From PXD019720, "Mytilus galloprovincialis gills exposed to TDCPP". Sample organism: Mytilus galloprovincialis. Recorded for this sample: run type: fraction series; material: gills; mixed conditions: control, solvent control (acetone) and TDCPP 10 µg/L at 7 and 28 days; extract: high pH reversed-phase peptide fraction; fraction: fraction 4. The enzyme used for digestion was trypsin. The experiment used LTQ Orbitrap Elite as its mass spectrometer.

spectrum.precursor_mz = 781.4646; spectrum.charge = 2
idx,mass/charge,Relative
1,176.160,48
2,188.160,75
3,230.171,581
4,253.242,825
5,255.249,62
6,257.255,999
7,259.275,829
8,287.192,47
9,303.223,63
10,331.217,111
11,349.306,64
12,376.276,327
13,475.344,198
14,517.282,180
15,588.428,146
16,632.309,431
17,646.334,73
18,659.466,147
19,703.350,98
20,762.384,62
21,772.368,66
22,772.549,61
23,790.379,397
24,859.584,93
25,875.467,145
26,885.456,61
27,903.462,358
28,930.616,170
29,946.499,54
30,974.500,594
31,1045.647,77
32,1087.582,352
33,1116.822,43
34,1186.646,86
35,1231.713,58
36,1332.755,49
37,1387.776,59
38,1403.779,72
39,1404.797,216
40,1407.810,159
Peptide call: [TMT6plex]-TADDASLALVK[TMT6plex]
Reliability: 99%
Modified residues: a TMT 6/10/11-plex tag on the N-terminus and a TMT 6/10/11-plex tag on K11
Intensity explained: 58%
Stretches of unproven order: A2-D3
Annotation: 230.17 cleaved tag, 303.22 a1+, 331.22 b1+, 376.28 y1+, 475.34 y2+, 517.28 b3+, 588.43 y3+, 632.31 b4+, 659.47 y4+, 703.35 b5+, 762.38 a6+, 772.37 b6-H2O+, 772.55 y5+, 790.38 b6+, 859.58 y6+, 875.47 a7+, 885.46 b7-H2O+, 903.46 b7+, 930.62 y7+, 946.50 a8+, 974.50 b8+, 1045.65 y8+, 1087.58 b9+, 1186.65 b10+, 1231.71 y10+